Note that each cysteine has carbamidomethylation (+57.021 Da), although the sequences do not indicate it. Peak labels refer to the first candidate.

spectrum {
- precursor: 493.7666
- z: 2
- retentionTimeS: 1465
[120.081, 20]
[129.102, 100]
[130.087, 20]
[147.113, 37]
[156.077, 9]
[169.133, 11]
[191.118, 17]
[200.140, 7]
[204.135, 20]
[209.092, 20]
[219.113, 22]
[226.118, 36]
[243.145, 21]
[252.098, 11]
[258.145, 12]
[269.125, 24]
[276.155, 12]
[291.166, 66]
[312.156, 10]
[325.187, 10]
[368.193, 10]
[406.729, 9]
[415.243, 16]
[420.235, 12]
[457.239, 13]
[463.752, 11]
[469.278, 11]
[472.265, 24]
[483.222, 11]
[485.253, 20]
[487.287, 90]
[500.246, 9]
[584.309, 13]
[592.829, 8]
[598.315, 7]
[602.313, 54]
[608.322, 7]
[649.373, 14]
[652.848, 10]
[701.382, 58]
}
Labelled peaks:
y1-H2O	129.102
y1-NH3	130.087
y1	147.113
y2	204.135
b2-NH3	269.125
y3	291.166
VDP internal	312.156
b3-NH3	368.193
y8-NH3^2	406.729
y8^2	415.243
y5-H2O	469.278
b4-NH3	483.222
prec-NH3^2	485.253
y5	487.287
b4	500.246
y6-H2O	584.309
y6	602.313
y7	701.382
First choice: (carb)-NKVDPVSGK
ID confidence: 90%
Also possible: none
Modifications: carbamylation on the N-terminus
Monoisotopic mass: 985.5193 Da
Matched intensity: 65%
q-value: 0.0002
Protein match: Protein 4.1 homolog isoform X1 (LOC113494423, A0A7E5VJS5)
Protein positions: 2393-2401
Neutral mass: 985.519 Da

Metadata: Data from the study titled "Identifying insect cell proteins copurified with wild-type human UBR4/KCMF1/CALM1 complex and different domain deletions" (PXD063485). The sample derives from Trichoplusia ni. The sample: strain: High Five cells; material: purified recombinant human UBR4/KCMF1/CALM1 complex with copurified insect proteins; extract: HisTrap affinity and size-exclusion purification. Proteolytic enzyme: trypsin. Spectra from Orbitrap Exploris 480, fragmentation method HCD.